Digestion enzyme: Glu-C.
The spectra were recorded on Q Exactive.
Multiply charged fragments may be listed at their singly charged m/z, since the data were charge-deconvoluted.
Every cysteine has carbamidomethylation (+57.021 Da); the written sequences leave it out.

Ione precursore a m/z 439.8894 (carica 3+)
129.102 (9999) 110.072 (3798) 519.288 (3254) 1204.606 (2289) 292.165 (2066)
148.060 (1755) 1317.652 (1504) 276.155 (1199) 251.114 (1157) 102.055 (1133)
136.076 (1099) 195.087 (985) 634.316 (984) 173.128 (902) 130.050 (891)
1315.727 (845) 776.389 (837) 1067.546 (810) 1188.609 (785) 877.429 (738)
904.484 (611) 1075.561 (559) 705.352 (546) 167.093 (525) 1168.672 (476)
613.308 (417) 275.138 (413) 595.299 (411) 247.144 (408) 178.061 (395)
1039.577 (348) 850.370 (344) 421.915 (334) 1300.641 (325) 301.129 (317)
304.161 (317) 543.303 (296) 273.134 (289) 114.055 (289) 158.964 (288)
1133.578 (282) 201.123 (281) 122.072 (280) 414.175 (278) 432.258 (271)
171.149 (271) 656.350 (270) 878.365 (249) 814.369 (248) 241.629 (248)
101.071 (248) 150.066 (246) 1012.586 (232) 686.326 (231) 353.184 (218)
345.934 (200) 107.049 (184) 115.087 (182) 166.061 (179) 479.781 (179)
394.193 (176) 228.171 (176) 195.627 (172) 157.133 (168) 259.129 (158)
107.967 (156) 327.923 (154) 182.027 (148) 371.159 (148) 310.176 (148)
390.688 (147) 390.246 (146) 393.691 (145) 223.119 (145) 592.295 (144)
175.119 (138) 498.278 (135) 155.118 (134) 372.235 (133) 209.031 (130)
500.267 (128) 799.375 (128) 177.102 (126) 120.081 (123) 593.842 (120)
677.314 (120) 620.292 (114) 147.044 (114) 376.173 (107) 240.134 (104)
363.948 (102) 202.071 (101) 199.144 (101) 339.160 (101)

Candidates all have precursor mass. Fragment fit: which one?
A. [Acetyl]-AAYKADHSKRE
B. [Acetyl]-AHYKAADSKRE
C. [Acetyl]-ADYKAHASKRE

[Acetyl]-AHYKAADSKRE, choice B.

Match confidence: 99%
Assigned peaks:
102.055	Imm-E
110.072	Imm-H
114.055	b1
130.050	y1-18
136.076	Imm-Y
148.060	y1
223.119	a2
251.114	b2
304.161	y2
372.235	internal SKR
414.175	b3
432.258	y3
519.288	y4
595.299	b5-18
613.308	b5
634.316	y5
705.352	y6
776.389	y7
799.375	b7
904.484	y8
1067.546	y9
1204.606	y10
1317.652	precursor